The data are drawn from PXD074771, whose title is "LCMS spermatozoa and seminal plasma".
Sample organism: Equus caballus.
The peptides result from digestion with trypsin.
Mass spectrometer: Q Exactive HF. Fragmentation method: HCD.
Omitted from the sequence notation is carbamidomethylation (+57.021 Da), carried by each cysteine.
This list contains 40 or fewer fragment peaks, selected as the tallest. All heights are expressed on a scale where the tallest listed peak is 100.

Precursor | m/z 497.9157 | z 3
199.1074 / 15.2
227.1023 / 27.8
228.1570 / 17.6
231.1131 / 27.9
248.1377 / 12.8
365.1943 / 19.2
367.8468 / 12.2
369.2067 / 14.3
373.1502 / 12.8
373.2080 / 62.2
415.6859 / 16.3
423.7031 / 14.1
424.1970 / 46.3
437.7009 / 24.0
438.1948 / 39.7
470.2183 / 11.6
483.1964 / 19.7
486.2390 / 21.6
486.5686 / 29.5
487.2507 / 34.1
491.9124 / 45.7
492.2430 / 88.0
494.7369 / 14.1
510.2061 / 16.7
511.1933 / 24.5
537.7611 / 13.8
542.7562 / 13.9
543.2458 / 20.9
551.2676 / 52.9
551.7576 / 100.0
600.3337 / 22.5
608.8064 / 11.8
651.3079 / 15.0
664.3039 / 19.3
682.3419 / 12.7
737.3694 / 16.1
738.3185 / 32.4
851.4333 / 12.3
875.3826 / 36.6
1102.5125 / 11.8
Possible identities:
1. QFDHLNHLNPEK, 0.99
Molecular formula: C66H98N20O20; Precursor mass error: -0.9 ppm; Matched intensity: 71%; Backbone bonds with an ion: 5 of 11; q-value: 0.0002
Annotated peaks:
199.1074 / 15.2 int. PE-CO
227.1023 / 27.8 int. PE
228.1570 / 17.6 n/a
231.1131 / 27.9 n/a
248.1377 / 12.8 a2
365.1943 / 19.2 int. HLN
367.8468 / 12.2 n/a
369.2067 / 14.3 n/a
373.1502 / 12.8 b3-H2O
373.2080 / 62.2 y3
415.6859 / 16.3 n/a
423.7031 / 14.1 n/a
424.1970 / 46.3 n/a
437.7009 / 24.0 b7-H2O²⁺
438.1948 / 39.7 b7-NH3²⁺
470.2183 / 11.6 y4-NH3
483.1964 / 19.7 n/a
486.2390 / 21.6 n/a
486.5686 / 29.5 n/a
487.2507 / 34.1 y4
491.9124 / 45.7 p-H2O³⁺
492.2430 / 88.0 p-NH3³⁺
494.7369 / 14.1 b8-NH3²⁺
510.2061 / 16.7 b4-H2O
511.1933 / 24.5 b4-NH3
537.7611 / 13.8 n/a
542.7562 / 13.9 n/a
543.2458 / 20.9 n/a
551.2676 / 52.9 b9-H2O²⁺
551.7576 / 100.0 b9-NH3²⁺
600.3337 / 22.5 y5
608.8064 / 11.8 n/a
651.3079 / 15.0 n/a
664.3039 / 19.3 b11-H2O²⁺
682.3419 / 12.7 y11²⁺
737.3694 / 16.1 n/a
738.3185 / 32.4 b6-NH3
851.4333 / 12.3 y7
875.3826 / 36.6 b7-NH3
1102.5125 / 11.8 b9-NH3